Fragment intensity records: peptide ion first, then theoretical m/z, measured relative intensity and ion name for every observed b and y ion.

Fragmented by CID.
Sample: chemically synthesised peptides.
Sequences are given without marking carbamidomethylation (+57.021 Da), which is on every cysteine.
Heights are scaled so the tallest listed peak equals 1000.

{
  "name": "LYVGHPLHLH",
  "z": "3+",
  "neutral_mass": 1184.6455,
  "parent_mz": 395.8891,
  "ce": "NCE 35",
  "peakList": [[136.08, 83, "Y immonium"], [277.15, 111, "b(2)"], [308.68, 56, "y(5)^2+"], [390.72, 83, "b(7)^2+"], [406.22, 83, "y(3)"], [455.26, 1000, "y(8)^2+"], [459.25, 56, "b(8)^2+"], [519.30, 28, "y(4)"], [536.79, 889, "y(9)^2+"], [780.44, 111, "b(7)"]]
}

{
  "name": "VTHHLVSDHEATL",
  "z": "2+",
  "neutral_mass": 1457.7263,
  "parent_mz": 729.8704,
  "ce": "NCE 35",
  "peakList": [[338.18, 70, "b(3)"], [343.16, 20, "y(6)^2+"], [344.20, 10, "b(6)^2+"], [386.68, 10, "y(7)^2+"], [433.23, 20, "y(4)"], [436.21, 40, "y(8)^2+"], [445.23, 20, "b(8)^2+"], [475.24, 70, "b(4)"], [513.76, 170, "b(9)^2+"], [561.28, 30, "y(10)^2+"], [570.29, 200, "y(5)"], [578.28, 420, "b(10)^2+"], [588.33, 160, "b(5)"], [613.80, 1000, "b(11)^2+"], [629.81, 280, "y(11)^2+"], [664.32, 570, "b(12)^2+"], [680.34, 160, "y(12)^2+"], [685.32, 170, "y(6)"], [687.39, 230, "b(6)"], [772.35, 190, "y(7)"], [774.43, 40, "b(7)"], [871.42, 160, "y(8)"], [889.45, 170, "b(8)"], [984.50, 120, "y(9)"], [1026.51, 60, "b(9)"], [1121.56, 180, "y(10)"], [1155.55, 60, "b(10)"], [1226.59, 20, "b(11)"], [1258.62, 10, "y(11)"]]
}

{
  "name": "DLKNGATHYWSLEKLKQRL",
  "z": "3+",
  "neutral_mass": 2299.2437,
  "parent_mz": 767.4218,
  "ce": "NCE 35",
  "peakList": [[357.21, 10, "b(3)"], [393.27, 20, "y(6)^2+"], [416.26, 40, "y(3)"], [471.26, 30, "b(4)"], [514.33, 10, "y(8)^2+"], [544.36, 70, "y(4)"], [557.85, 10, "y(9)^2+"], [599.31, 20, "b(6)"], [637.30, 40, "b(11)^2+"], [650.89, 30, "y(10)^2+"], [657.44, 100, "y(5)"], [693.84, 30, "b(12)^2+"], [700.36, 10, "b(7)"], [732.42, 130, "y(11)^2+"], [758.36, 60, "b(13)^2+"], [785.54, 50, "y(6)"], [800.95, 80, "y(12)^2+"], [822.41, 30, "b(14)^2+"], [837.42, 20, "b(8)"], [851.48, 150, "y(13)^2+"], [878.95, 30, "b(15)^2+"], [886.99, 80, "y(14)^2+"], [914.58, 50, "y(7)"], [915.50, 470, "y(15)^2+"], [943.00, 30, "b(16)^2+"], [972.53, 1000, "y(16)^2+"], [1000.48, 20, "b(9)"], [1007.03, 20, "b(17)^2+"], [1027.66, 40, "y(8)"], [1036.57, 130, "y(17)^2+"], [1114.69, 30, "y(9)"], [1300.77, 20, "y(10)"]]
}

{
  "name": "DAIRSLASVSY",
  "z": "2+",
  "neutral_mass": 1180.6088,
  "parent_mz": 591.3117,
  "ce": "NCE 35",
  "peakList": [[182.08, 140, "y(1)"], [187.07, 20, "b(2)"], [269.11, 720, "y(2)"], [300.16, 20, "b(3)"], [368.18, 150, "y(3)"], [407.72, 20, "b(8)^2+"], [455.21, 160, "y(4)"], [456.26, 90, "b(4)"], [457.26, 80, "b(9)^2+"], [498.28, 70, "y(9)^2+"], [500.77, 590, "b(10)^2+"], [526.25, 120, "y(5)"], [543.29, 20, "b(5)"], [639.33, 10, "y(6)"], [656.37, 180, "b(6)"], [726.37, 30, "y(7)"], [727.41, 380, "b(7)"], [814.44, 190, "b(8)"], [882.47, 50, "y(8)"], [913.51, 1000, "b(9)"], [1000.54, 220, "b(10)"]]
}

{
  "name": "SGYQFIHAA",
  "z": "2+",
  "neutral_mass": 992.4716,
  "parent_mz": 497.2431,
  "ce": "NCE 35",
  "peakList": [[145.06, 10, "b(2)"], [161.09, 30, "y(2)"], [279.66, 30, "y(5)^2+"], [298.15, 610, "y(3)"], [308.12, 340, "b(3)"], [343.68, 30, "y(6)^2+"], [411.24, 470, "y(4)"], [417.20, 200, "b(7)^2+"], [425.22, 840, "y(7)^2+"], [436.18, 290, "b(4)"], [452.72, 260, "b(8)^2+"], [453.73, 70, "y(8)^2+"], [558.30, 1000, "y(5)"], [583.25, 230, "b(5)"], [686.36, 660, "y(6)"], [696.34, 360, "b(6)"], [833.39, 100, "b(7)"], [849.43, 100, "y(7)"], [906.45, 30, "y(8)"]]
}

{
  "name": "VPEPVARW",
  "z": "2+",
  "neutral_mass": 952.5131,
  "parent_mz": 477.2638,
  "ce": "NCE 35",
  "peakList": [[197.13, 70, "b(2)"], [205.10, 50, "y(1)"], [314.68, 60, "y(5)^2+"], [326.17, 160, "b(3)"], [361.20, 70, "y(2)"], [375.22, 40, "b(7)^2+"], [379.20, 20, "y(6)^2+"], [427.73, 1000, "y(7)^2+"], [432.24, 90, "y(3)"], [531.30, 30, "y(4)"], [593.33, 10, "b(6)"], [628.36, 550, "y(5)"], [749.43, 20, "b(7)"], [757.40, 170, "y(6)"], [854.45, 30, "y(7)"]]
}

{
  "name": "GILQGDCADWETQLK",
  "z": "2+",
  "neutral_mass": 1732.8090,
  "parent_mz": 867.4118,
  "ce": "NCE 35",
  "peakList": [[260.20, 30, "y(2)"], [284.20, 40, "b(3)"], [388.26, 40, "y(3)"], [412.26, 50, "b(4)"], [469.28, 20, "b(5)"], [489.30, 240, "y(4)"], [584.30, 50, "b(6)"], [618.35, 230, "y(5)"], [725.82, 570, "y(12)^2+"], [744.33, 50, "b(7)"], [782.36, 1000, "y(13)^2+"], [804.43, 270, "y(6)"], [815.37, 100, "b(8)"], [838.90, 40, "y(14)^2+"], [919.45, 290, "y(7)"], [930.40, 140, "b(9)"], [990.49, 210, "y(8)"], [1116.48, 120, "b(10)"], [1150.52, 300, "y(9)"], [1245.52, 150, "b(11)"], [1265.55, 180, "y(10)"], [1322.57, 790, "y(11)"], [1346.57, 60, "b(12)"], [1450.63, 120, "y(12)"], [1474.63, 90, "b(13)"], [1563.71, 10, "y(13)"], [1587.71, 90, "b(14)"]]
}

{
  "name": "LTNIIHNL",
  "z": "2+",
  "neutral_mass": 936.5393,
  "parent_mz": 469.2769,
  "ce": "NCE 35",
  "peakList": [[215.14, 340, "b(2)"], [246.14, 70, "y(2)"], [248.65, 30, "y(4)^2+"], [329.18, 130, "b(3)"], [346.71, 40, "b(6)^2+"], [362.21, 90, "y(6)^2+"], [383.20, 240, "y(3)"], [403.73, 460, "b(7)^2+"], [412.73, 680, "y(7)^2+"], [442.27, 480, "b(4)"], [496.29, 820, "y(4)"], [555.35, 80, "b(5)"], [609.37, 210, "y(5)"], [692.41, 140, "b(6)"], [723.41, 1000, "y(6)"], [806.45, 140, "b(7)"], [824.46, 150, "y(7)"]]
}

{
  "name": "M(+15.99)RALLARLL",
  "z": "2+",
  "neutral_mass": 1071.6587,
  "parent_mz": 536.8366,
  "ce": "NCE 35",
  "peakList": [[245.19, 120, "y(2)"], [304.14, 30, "b(2)"], [336.70, 40, "b(6)^2+"], [375.18, 30, "b(3)"], [401.29, 60, "y(3)"], [414.75, 450, "b(7)^2+"], [463.32, 70, "y(8)^2+"], [471.29, 1000, "b(8)^2+"], [472.32, 110, "y(4)"], [488.26, 60, "b(4)"], [585.41, 90, "y(5)"], [601.35, 60, "b(5)"], [672.39, 60, "b(6)"], [698.49, 80, "y(6)"], [769.53, 220, "y(7)"], [828.49, 190, "b(7)"], [925.63, 10, "y(8)"], [941.57, 150, "b(8)"]]
}

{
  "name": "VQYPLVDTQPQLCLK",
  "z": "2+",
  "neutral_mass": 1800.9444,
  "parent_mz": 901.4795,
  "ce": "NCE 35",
  "peakList": [[391.20, 130, "b(3)"], [420.23, 60, "y(3)"], [533.31, 30, "y(4)"], [601.33, 50, "b(5)"], [700.40, 220, "b(6)"], [706.38, 420, "y(12)^2+"], [758.42, 470, "y(6)"], [787.92, 1000, "y(13)^2+"], [815.43, 70, "b(7)"], [851.95, 40, "y(14)^2+"], [886.48, 80, "y(7)"], [916.48, 30, "b(8)"], [987.53, 120, "y(8)"], [1044.54, 220, "b(9)"], [1102.56, 410, "y(9)"], [1201.62, 110, "y(10)"], [1269.65, 20, "b(11)"], [1314.71, 20, "y(11)"], [1382.73, 70, "b(12)"], [1411.76, 540, "y(12)"], [1574.82, 100, "y(13)"], [1655.85, 20, "b(14)"]]
}

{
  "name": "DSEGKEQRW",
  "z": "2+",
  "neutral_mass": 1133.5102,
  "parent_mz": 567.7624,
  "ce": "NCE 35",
  "peakList": [[203.07, 30, "b(2)"], [205.10, 10, "y(1)"], [332.11, 10, "b(3)"], [361.20, 70, "y(2)"], [373.70, 40, "y(5)^2+"], [389.13, 30, "b(4)"], [402.21, 380, "y(6)^2+"], [465.72, 320, "b(8)^2+"], [466.73, 140, "y(7)^2+"], [489.26, 380, "y(3)"], [510.25, 1000, "y(8)^2+"], [517.23, 40, "b(5)"], [618.30, 410, "y(4)"], [646.27, 120, "b(6)"], [746.39, 80, "y(5)"], [774.33, 20, "b(7)"], [803.42, 270, "y(6)"], [932.46, 30, "y(7)"]]
}

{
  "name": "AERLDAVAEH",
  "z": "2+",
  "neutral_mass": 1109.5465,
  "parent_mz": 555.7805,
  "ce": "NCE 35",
  "peakList": [[156.08, 20, "y(1)"], [285.12, 50, "y(2)"], [321.15, 10, "y(6)^2+"], [356.16, 130, "y(3)"], [357.19, 40, "b(3)"], [455.22, 130, "y(4)"], [470.27, 10, "b(4)"], [526.26, 160, "y(5)"], [585.30, 240, "b(5)"], [641.29, 20, "y(6)"], [656.34, 70, "b(6)"], [754.37, 30, "y(7)"], [755.40, 320, "b(7)"], [826.44, 310, "b(8)"], [955.48, 1000, "b(9)"]]
}